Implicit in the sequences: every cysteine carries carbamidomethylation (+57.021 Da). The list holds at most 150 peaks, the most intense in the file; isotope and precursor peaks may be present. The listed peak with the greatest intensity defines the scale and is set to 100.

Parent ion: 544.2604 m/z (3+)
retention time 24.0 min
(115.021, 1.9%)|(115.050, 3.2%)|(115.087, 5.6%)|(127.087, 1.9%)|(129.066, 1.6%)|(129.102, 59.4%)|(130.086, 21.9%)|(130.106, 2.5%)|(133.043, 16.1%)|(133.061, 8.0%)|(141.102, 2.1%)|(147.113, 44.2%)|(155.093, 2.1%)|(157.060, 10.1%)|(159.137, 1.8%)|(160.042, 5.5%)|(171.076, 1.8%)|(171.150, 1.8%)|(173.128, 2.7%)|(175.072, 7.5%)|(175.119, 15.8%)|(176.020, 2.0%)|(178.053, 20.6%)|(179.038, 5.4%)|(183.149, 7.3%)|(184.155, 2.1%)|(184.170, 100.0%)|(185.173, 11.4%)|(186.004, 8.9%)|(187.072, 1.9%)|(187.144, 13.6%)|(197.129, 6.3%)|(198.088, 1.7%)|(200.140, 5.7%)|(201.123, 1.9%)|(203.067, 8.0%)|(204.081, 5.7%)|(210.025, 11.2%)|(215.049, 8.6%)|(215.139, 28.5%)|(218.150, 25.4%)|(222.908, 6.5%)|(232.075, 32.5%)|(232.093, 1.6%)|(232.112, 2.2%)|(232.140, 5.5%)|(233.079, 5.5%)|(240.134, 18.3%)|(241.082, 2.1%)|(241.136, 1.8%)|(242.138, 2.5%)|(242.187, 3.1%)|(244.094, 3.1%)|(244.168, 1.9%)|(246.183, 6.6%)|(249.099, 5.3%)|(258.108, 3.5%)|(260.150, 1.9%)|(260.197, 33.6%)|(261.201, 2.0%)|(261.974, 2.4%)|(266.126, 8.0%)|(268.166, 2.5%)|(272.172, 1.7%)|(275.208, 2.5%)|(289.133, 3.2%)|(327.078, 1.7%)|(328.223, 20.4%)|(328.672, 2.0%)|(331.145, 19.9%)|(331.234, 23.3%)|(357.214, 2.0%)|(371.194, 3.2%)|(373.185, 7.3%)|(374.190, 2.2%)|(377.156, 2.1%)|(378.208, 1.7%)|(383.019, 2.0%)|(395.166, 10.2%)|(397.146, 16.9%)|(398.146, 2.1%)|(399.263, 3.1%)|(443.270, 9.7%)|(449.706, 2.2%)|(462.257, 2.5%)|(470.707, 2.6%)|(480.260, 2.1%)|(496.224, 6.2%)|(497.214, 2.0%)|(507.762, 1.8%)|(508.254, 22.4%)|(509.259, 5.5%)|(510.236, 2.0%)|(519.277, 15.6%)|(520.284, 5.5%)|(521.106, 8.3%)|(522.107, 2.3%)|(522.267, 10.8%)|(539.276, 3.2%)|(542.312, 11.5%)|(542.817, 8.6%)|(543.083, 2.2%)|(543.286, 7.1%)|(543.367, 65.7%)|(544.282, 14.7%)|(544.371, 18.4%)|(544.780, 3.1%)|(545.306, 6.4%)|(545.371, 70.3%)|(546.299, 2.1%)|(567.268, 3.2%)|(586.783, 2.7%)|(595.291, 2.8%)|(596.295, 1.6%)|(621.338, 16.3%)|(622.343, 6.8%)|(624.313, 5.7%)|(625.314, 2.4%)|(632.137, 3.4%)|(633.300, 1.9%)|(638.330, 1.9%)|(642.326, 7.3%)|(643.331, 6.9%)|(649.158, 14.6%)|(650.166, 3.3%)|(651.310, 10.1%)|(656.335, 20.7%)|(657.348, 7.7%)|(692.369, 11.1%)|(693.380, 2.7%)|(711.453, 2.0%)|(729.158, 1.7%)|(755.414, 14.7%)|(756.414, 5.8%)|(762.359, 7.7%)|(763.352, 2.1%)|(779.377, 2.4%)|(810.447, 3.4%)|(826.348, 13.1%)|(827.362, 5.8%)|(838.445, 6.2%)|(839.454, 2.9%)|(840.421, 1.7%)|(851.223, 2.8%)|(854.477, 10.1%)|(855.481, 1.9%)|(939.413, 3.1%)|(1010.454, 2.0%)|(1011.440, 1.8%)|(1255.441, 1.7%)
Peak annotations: y1 +K 147.113, y2 +K 275.208, y4 +SC 522.267, y5 +E 651.310, y6 +Q 779.377, y7 +C 939.413, y8 +A 1010.454, b2 +HQ 266.126, b3 +E 395.166, b3++ 198.088, b4 +L 508.254, b5 +L 621.338, b6 +A 692.369, y1-H2O 129.102, y1-NH3 130.086, y5-H2O 633.300, y6-NH3 762.359, y8-NH3++ 497.214, b2-NH3 249.099, b3-H2O 377.156, a4 480.260, immonium C(cam) 133.043, y1-H2O iso1 130.106, b4 iso1 509.259, b5 iso1 622.343
Match: HQELLACQESCKK [99%]
Modifications: only the fixed ones; Chemical formula: C66H111N21O23S2; Backbone bonds with an ion: 10 of 12; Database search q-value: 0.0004; Observed mass: 1629.759 Da; Order not shown by the fragments: H1-Q2, S10-C11
Probable second peptide in the scan: ACVVHGSDLK/2 at m/z 543.27, with b2 232.075, y2 260.197, b3 331.145, y4 462.257, y5 519.277, b5 567.268, y6 656.335, y8 854.477

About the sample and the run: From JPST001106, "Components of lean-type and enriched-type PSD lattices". Synaptic plasma membrane treated with octylglucoside; chloroform/methanol precipitation; MPEX PTS-soluble and insoluble fractions; reduction, alkylation, trypsin digestion; C18 cleanup; Easy nLC1000 with Q Exactive Plus; Mascot search against rat SwissProt. Recorded for this sample: organism: Rattus norvegicus. Digested with trypsin. The experiment used HCD for fragmentation.